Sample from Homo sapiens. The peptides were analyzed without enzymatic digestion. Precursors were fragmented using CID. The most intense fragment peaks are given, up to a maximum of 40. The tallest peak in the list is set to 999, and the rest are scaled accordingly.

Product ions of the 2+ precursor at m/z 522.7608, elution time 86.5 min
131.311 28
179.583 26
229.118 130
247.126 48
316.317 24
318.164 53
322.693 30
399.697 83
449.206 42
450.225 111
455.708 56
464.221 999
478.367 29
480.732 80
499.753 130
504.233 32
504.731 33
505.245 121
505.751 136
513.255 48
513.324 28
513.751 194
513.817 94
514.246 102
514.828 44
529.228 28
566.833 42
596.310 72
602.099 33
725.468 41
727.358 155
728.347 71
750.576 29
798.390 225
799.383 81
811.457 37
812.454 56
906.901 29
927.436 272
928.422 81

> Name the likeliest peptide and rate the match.
RPNDIMAEV, firm

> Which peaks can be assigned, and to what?
y2-H2O (229.118) | y2 (247.126) | y3 (318.164) | b7^2 (399.697) | y4 (449.206) | b8-NH3^2 (455.708) | b8^2 (464.221) | precursor-H2O^2 (513.751) | precursor-NH3^2 (514.246) | b5 (596.310) | b6 (727.358) | b7 (798.390) | b8 (927.436)

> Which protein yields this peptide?
5'-AMP-activated protein kinase catalytic subunit alpha-1 (PRKAA1, Q13131), residues 416 to 424.